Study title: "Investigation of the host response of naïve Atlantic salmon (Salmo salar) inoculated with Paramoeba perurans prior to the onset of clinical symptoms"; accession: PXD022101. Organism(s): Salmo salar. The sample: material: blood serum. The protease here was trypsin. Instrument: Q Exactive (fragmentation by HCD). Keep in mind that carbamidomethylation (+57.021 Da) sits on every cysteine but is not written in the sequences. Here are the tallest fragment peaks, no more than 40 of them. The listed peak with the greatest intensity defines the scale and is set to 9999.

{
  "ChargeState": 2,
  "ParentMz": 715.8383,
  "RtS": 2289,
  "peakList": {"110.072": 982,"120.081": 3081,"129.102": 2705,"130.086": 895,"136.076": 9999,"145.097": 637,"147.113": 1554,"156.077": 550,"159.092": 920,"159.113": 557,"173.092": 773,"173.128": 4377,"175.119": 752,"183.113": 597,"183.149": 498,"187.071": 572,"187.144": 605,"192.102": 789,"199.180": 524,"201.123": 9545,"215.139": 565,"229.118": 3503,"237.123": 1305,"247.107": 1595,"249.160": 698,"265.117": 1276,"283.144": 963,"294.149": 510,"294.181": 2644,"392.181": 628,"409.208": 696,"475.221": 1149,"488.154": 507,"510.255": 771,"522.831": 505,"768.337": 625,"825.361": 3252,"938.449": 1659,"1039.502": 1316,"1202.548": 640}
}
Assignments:
147.113  y1 +K
294.181  y2 +F
409.208  y3 +D
510.255  y4 +T
768.337  y6 +EE
825.361  y7 +G
938.449  y8 +L
1039.502  y9 +T
1202.548  y10 +Y
229.118  b2 +DI
392.181  b3 +Y
129.102  y1-H2O
130.086  y1-NH3
475.221  b4-H2O
201.123  a2
187.071  int. GE
187.144  int. TL-CO
215.139  int. TL
237.123  int. YT-CO
247.107  int. YT-H2O
265.117  int. YT
120.081  imm F
136.076  imm Y
Proposed sequence: DIYTLGEETDFK
Confidence: 0.99
Formula: C64H95N13O24
Calculated monoisotopic mass: 1429.6613 Da
Share of listed intensity explained: 77%
Bond coverage: 9 of 11
Protein match: Serotransferrin (meltf, A0A1S3KL73)
Position in protein: 79-90
Precursor neutral mass: 1429.662 Da
Order not fixed by the main ion series: D1-I2